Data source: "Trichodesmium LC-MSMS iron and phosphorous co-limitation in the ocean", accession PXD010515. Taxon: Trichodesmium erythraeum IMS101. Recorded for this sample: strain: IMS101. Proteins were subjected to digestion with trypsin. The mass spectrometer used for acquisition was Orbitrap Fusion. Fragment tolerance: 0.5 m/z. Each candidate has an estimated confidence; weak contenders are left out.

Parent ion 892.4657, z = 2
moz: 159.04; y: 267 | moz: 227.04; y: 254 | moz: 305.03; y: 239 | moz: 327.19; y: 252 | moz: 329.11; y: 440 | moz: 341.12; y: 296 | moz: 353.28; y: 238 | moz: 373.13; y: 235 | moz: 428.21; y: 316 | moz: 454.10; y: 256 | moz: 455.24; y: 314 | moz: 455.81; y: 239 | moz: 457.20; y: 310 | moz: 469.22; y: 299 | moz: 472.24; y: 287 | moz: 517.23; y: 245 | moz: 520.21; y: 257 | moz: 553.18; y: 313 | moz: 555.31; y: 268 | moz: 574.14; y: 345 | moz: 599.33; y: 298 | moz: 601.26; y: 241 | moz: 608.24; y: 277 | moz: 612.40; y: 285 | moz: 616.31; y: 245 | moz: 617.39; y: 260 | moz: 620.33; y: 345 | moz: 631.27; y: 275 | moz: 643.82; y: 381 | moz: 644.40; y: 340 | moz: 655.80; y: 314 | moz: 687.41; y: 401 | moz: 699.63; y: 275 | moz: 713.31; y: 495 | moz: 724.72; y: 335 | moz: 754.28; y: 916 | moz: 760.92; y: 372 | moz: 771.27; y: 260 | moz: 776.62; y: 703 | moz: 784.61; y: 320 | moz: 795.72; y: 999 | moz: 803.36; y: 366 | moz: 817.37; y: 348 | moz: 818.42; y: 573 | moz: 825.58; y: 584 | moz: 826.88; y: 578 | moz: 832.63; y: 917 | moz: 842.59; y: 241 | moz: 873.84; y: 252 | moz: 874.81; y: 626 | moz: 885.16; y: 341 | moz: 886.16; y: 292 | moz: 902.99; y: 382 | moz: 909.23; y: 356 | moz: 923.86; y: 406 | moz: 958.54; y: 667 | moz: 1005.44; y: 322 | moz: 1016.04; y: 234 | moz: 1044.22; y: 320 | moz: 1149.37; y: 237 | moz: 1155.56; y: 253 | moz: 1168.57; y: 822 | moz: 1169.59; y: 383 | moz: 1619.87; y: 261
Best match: GSC[+57.0215]VLVPIPEDDNLKK [good]
Calculated monoisotopic mass: 1782.9186 Da | Precursor mass error: -1.0 ppm | Matched intensity: 16% | Backbone bonds with an ion: 6 of 15
Peak annotations:
y5	617.39
y8 +PED	958.54
y10 +PI	1168.57
b3 +GSC[+57.0215]	305.03
b5 +VL	517.23
b6 +V	616.31
b7 +P	713.31
b15-H2O	1619.87
y5-H2O or b6-NH3	599.33
y10 iso1	1169.59